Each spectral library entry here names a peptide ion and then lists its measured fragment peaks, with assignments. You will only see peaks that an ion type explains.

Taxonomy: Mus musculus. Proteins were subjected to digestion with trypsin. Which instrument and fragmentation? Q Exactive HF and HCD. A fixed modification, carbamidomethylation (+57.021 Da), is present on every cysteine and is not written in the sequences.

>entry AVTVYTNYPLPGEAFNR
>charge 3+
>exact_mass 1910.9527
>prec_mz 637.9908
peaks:
'136.075' '3176' <Y immonium>,
'143.118' '1311' <a2>,
'155.081' '504' <PG internal>,
'171.112' '912' <b2>,
'173.128' '499' <VT-CO internal>,
'175.118' '555' <y1>,
'183.149' '905' <PL-CO internal>,
'201.123' '904' <VT internal>,
'211.144' '368' <PL internal>,
'216.098' '418' <TN internal>,
'244.165' '482' <a3>,
'254.149' '919' <b3-H2O>,
'272.161' '624' <b3>,
'284.124' '481' <PGE internal>,
'353.219' '634' <b4-H2O>,
'355.160' '315' <PGEA internal>,
'361.150' '251' <YTN-H2O internal>,
'371.230' '291' <b4>,
'379.159' '612' <YTN internal>,
'395.694' '3135' <y7²⁺>,
'436.230' '312' <y3>,
'507.266' '1221' <y4>,
'542.226' '377' <YTNY internal>,
'636.309' '748' <y5>,
'693.330' '2357' <y6>,
'731.372' '634' <b7-H2O>,
'749.379' '413' <b7>,
'772.378' '265' <y7-H2O>,
'773.361' '595' <y7-NH3>,
'790.382' '10000' <y7>,
'894.438' '743' <b8-H2O>,
'903.474' '522' <y8>,
'912.447' '854' <b8>,
'1000.518' '3005' <y9>,
'1163.584' '242' <y10>
Confidence: confident, 99%

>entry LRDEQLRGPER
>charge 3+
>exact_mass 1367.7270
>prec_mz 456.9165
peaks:
'102.055' '2836' <E immonium>,
'112.088' '1281' <R-NH3 immonium>,
'175.119' '10000' <y1>,
'253.166' '2172' <b2-NH3>,
'299.160' '1447' <y5-NH3²⁺>,
'385.220' '3233' <b3>,
'401.215' '1224' <y3>,
'428.241' '1235' <y7²⁺>,
'451.238' '2545' <precursor-NH3³⁺>,
'484.767' '1392' <b8²⁺>,
'492.764' '4750' <y8²⁺>,
'514.261' '2350' <b4>,
'550.279' '6066' <y9²⁺>,
'597.309' '1948' <y5-NH3>,
'597.815' '4877' <b10²⁺>,
'619.820' '2446' <y10-NH3²⁺>,
'642.320' '2045' <b5>
Confidence: confident, 99%

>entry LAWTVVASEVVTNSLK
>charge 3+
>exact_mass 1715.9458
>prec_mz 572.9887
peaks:
'129.102' '1381' <y1-H2O>,
'130.086' '529' <y1-NH3>,
'147.113' '1219' <y1>,
'157.133' '1997' <a2>,
'159.091' '2917' <W immonium>,
'171.149' '1015' <VV-CO internal>,
'173.128' '961' <TV-CO internal>,
'183.113' '502' <TV-H2O internal>,
'185.128' '1562' <b2>,
'189.087' '645' <SE-CO internal>,
'199.071' '1100' <SE-H2O internal>,
'199.144' '608' <VV internal>,
'201.123' '1897' <TV internal>,
'217.081' '1411' <SE internal>,
'260.197' '693' <y2>,
'285.118' '634' <TNS-H2O internal>,
'303.130' '517' <TNS internal>,
'347.228' '1289' <y3>,
'402.199' '465' <VTNS internal>,
'454.245' '1050' <b4-H2O>,
'461.271' '1879' <y4>,
'472.253' '869' <b4>,
'545.295' '529' <y5-NH3>,
'553.312' '2025' <b5-H2O>,
'562.319' '7969' <y5>,
'571.324' '1388' <b5>,
'643.376' '550' <y6-H2O>,
'644.360' '596' <y6-NH3>,
'652.388' '859' <b6-H2O>,
'661.387' '10000' <y6>,
'670.398' '1223' <b6>,
'741.425' '684' <b7>,
'743.434' '482' <y7-NH3>,
'760.455' '5400' <y7>,
'810.449' '466' <b8-H2O>,
'871.480' '477' <y8-H2O>,
'889.495' '1465' <y8>,
'939.486' '616' <b9-H2O>,
'958.506' '562' <y9-H2O>,
'976.527' '1852' <y9>,
'1029.552' '468' <y10-H2O>,
'1030.549' '526' <y10-NH3>,
'1047.568' '1824' <y10>,
'1146.630' '630' <y11>
Confidence: confident, 99%

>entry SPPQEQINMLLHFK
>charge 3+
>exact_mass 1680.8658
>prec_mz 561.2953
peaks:
'120.081' '2020' <F immonium>,
'129.102' '2250' <y1-H2O>,
'130.086' '1307' <y1-NH3>,
'147.112' '1899' <y1>,
'157.097' '10000' <a2>,
'185.092' '3193' <b2>,
'198.123' '919' <PQ-CO internal>,
'226.118' '3042' <PQ internal>,
'251.149' '1628' <LH internal>,
'285.132' '1426' <HF internal>,
'294.181' '2964' <y2>,
'355.160' '1864' <PQE internal>,
'364.234' '1080' <LLH internal>,
'431.240' '3523' <y3>,
'483.220' '2360' <PQEQ internal>,
'539.245' '1218' <b5>,
'544.324' '4089' <y4>,
'580.271' '1481' <PPQEQ internal>,
'596.301' '1042' <PQEQI internal>,
'649.293' '762' <b6-H2O>,
'657.408' '3608' <y5>,
'667.302' '2783' <b6>,
'692.359' '941' <y11-NH3²⁺>,
'740.886' '760' <y12-NH3²⁺>,
'749.399' '2942' <y12²⁺>,
'780.382' '1136' <b7>,
'788.453' '2489' <y6>,
'885.463' '878' <y7-NH3>,
'902.491' '4561' <y7>,
'1015.584' '1604' <y8>,
'1272.671' '2634' <y10>
Confidence: confident, 99%

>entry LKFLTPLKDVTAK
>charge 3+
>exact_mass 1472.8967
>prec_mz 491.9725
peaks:
'120.081' '10000' <F immonium>,
'129.102' '7676' <y1-H2O>,
'130.086' '1037' <y1-NH3>,
'147.113' '1407' <y1>,
'215.139' '437' <LT internal>,
'218.149' '393' <y2>,
'233.164' '1501' <FL-CO internal>,
'242.185' '530' <b2>,
'258.144' '667' <y5-H2O²⁺>,
'261.160' '1228' <FL internal>,
'319.195' '219' <y3>,
'362.207' '370' <FLT internal>,
'418.264' '273' <y4>,
'436.265' '1230' <y8²⁺>,
'454.275' '282' <y12³⁺>,
'477.784' '226' <y9-H2O²⁺>,
'486.788' '917' <y9²⁺>,
'533.294' '605' <y5>,
'553.334' '186' <PLKDV internal>,
'607.860' '417' <y11-H2O²⁺>,
'608.354' '170' <y11-NH3²⁺>,
'616.866' '1247' <y11²⁺>,
'654.384' '170' <PLKDVT internal>,
'661.387' '656' <y6>,
'680.912' '329' <y12²⁺>,
'774.468' '254' <y7>,
'871.524' '2118' <y8>,
'972.575' '824' <y9>
Confidence: confident, 99%